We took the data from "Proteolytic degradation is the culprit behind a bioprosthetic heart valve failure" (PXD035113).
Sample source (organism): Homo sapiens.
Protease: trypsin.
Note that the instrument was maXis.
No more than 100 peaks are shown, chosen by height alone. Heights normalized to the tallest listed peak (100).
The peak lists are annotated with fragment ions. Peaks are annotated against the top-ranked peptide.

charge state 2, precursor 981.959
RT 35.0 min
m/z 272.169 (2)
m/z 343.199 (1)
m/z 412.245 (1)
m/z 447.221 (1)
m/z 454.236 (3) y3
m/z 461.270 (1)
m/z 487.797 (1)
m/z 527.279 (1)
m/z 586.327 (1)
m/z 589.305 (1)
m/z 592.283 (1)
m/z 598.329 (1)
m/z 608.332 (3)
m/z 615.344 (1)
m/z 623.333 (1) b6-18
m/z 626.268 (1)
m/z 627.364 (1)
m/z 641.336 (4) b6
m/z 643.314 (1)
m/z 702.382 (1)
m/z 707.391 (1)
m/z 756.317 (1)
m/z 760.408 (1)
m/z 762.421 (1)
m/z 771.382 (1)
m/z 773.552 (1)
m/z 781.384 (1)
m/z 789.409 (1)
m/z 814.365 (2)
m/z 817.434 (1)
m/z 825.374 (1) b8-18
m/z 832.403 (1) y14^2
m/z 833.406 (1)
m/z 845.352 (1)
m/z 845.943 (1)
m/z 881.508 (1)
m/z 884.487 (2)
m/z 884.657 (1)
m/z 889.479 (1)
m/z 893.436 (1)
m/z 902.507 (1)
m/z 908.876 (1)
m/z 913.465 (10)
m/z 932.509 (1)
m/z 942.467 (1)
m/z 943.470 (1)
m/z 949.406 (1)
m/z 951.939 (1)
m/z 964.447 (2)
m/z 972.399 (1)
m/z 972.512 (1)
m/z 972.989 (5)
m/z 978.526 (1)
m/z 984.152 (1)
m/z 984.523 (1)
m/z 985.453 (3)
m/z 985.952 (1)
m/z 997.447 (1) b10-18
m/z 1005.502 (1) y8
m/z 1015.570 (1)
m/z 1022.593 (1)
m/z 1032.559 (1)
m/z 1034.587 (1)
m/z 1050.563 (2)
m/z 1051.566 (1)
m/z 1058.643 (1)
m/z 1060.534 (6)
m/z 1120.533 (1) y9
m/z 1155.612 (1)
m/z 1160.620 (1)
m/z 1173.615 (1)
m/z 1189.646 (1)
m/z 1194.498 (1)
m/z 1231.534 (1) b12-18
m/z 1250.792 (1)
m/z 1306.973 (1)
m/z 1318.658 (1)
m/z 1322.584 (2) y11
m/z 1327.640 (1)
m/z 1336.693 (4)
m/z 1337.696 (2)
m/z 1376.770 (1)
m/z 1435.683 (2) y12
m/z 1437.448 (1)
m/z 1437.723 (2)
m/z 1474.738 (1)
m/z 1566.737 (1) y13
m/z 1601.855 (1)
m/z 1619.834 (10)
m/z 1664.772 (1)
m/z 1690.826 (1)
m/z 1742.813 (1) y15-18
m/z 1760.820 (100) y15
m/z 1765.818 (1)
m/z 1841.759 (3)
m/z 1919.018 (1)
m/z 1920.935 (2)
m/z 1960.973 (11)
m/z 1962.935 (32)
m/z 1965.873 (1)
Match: TTPPMLDSDGSFFLYSK[+57.0215], 0.20 or TTPPMLDSD[+57.0215]GSFFLYSK, 0.15
These differ only in where the modification sits.
Neutral mass: 1961.903 Da